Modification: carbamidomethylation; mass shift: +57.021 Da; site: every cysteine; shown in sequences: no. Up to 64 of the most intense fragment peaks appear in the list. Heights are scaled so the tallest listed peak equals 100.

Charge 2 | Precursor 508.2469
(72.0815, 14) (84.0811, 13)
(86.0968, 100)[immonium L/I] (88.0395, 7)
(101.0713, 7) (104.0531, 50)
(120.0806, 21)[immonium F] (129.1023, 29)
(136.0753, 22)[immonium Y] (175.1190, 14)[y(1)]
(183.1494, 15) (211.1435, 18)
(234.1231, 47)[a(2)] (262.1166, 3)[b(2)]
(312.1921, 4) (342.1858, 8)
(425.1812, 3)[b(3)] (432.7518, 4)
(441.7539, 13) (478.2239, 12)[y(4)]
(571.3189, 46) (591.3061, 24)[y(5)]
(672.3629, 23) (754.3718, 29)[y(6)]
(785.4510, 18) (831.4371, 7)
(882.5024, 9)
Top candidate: NFYLSSER - 98%
Modified residues: none | From protein: Penicillin-binding protein 1B (mrcB, Q88DY5) | Location: 230-237 | Species: Pseudomonas putida | Observed mass: 1014.479 Da | Residues the ladder does not order: N1-F2, S5-E7

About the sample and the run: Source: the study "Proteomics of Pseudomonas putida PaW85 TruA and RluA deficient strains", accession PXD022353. Sample: Pseudomonas putida KT2440. Conditions of this sample: strain: PaW85 (KT2440 isogenic); material: whole cells; genotype: truA deletion; medium: M9 glucose + casamino acids; time: mid-log phase. Protease for the digest: trypsin. The instrument used was LTQ Orbitrap XL.